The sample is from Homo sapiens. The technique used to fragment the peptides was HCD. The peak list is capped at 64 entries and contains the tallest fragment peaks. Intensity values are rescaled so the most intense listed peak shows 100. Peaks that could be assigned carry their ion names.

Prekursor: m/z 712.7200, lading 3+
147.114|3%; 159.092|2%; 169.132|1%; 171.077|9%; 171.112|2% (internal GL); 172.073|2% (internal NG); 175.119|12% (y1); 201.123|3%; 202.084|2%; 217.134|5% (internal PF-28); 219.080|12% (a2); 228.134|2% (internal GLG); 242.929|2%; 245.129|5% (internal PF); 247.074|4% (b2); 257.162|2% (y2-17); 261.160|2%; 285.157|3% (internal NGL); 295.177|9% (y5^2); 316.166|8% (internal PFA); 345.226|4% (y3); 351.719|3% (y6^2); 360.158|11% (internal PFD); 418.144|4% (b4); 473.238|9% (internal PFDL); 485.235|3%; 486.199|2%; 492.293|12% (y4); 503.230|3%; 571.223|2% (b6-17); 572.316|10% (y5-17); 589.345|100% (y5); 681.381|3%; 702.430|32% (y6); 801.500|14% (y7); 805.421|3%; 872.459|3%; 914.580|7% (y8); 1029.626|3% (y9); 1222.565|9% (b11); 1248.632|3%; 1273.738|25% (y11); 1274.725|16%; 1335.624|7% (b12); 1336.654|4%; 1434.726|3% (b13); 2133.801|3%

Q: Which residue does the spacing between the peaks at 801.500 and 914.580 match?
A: The spacing of 113.080 matches leucine or isoleucine (L/I), whose residue mass is 113.084.

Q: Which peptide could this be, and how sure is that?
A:
  DMNGLGFKPFDLVIPFAVR | confident, 99%